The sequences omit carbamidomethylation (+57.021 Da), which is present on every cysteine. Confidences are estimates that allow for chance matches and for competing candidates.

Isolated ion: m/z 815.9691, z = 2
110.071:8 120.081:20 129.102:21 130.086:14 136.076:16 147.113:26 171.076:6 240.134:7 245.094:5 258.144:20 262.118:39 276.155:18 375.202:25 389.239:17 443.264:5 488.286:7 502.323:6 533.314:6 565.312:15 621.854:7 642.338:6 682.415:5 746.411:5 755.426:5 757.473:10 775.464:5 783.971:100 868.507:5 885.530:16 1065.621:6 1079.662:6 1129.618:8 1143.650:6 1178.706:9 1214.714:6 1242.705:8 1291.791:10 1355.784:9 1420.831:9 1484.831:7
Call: FNLILRQPM(ox)ILEK, 0.99
Modified residues: oxidation on M9; Molecular formula: C75H127N19O19S; Calculated mass: 1629.9276 Da; Mass error: -2.4 ppm; Share of listed intensity explained: 89%; Protein match: Elongation factor Tu, mitochondrial (TUFM, P49411); Location: 409-421; Taxon: Homo sapiens; Neutral mass: 1629.924 Da; Residues whose order the peaks leave open: F1-N2, L5-R6, P8-M9
Peak identities: y1 at 147.113, y2 at 276.155, y3 at 389.239, y4 at 502.323, y6 at 746.411, y9 at 1143.650, b2 at 262.118, b3 at 375.202, b4 at 488.286, b6 at 757.473, b7 at 885.530, b7++ at 443.264, b9 at 1129.618, b9++ at 565.312, b10 at 1242.705, b10++ at 621.854, b11 at 1355.784, b12 at 1484.831, y1-H2O at 129.102, y1-NH3 at 130.086, y2-H2O at 258.144, y6-CH4SO at 682.415, y9-CH4SO at 1079.662, b2-NH3 at 245.094, b7-NH3 at 868.507, b9-CH4SO at 1065.621, b10-CH4SO at 1178.706, b11-CH4SO at 1291.791, b12-CH4SO at 1420.831, a10 at 1214.714, parent-CH4SO++ at 783.971, imm(F) at 120.081

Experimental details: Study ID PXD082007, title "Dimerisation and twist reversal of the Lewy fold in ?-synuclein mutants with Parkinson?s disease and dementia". The sample was prepared from Homo sapiens. Sample details: material: brain; extract: sarkosyl-insoluble fraction; method: label-free LC-MS/MS, Q Exactive Plus. Cleaved with trypsin. Fragmentation was done with HCD.